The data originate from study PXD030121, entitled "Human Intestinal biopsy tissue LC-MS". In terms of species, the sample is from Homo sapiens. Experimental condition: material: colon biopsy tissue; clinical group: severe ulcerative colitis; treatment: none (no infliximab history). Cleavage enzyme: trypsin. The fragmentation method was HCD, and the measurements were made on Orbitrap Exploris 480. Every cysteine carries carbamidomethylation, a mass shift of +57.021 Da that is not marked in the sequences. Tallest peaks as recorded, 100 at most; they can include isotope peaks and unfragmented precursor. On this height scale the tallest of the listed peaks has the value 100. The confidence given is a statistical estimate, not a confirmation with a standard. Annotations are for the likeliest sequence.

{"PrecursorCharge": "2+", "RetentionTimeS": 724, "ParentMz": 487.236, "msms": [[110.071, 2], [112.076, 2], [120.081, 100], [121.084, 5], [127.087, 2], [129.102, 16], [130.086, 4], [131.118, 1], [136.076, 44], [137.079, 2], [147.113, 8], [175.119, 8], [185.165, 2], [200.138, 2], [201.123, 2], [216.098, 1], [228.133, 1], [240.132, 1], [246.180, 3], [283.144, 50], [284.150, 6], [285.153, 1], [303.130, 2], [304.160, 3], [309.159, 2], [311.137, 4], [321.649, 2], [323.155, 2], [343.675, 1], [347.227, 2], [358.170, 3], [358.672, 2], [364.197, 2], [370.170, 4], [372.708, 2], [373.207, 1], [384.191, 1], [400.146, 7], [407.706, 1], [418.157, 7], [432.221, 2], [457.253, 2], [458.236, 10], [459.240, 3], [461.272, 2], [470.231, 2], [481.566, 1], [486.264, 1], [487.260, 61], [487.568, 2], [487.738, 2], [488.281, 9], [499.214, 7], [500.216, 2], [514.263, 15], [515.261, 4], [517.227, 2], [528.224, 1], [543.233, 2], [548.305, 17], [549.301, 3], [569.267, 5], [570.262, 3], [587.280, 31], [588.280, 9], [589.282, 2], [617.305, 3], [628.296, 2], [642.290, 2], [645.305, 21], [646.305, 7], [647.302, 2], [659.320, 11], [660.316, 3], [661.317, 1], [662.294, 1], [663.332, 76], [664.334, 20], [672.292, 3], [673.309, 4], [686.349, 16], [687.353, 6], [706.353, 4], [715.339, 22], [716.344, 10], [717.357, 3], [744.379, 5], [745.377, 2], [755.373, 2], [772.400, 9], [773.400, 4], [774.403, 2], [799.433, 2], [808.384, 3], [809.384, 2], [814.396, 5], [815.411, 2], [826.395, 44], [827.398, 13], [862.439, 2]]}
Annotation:
F immonium	120.081
F immonium isotope	121.084
y_1-H2O	129.102
y_1-NH3	130.086
Y immonium	136.076
Y immonium isotope	137.079
y_1	147.113
int. TV	201.123
int. NT	216.098
y_2	246.180
a_2	283.144
a_2 isotope	284.150
a_2 2nd isotope	285.153
int. SNT	303.130
b_2	311.137
y_3	347.227
int. DSNT	418.157
y_4	461.272
y_5	548.305
y_6	663.332
y_6 isotope	664.334
y_7-H2O	808.384
y_7-H2O isotope	809.384
y_7	826.395
y_7 isotope	827.398
ID: FYDSNTVK (very strong)
Chemical formula: C44H64N10O15 | Calculated monoisotopic mass: 972.4553 Da | Share of listed intensity explained: 53% | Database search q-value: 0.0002 | Protein: Serine/threonine-protein kinase PAK 2 (PAK2, Q13177) | Location: 129-136 | Protein's organism: Homo sapiens | Neutral mass: 972.457 Da | Order taken from the database: none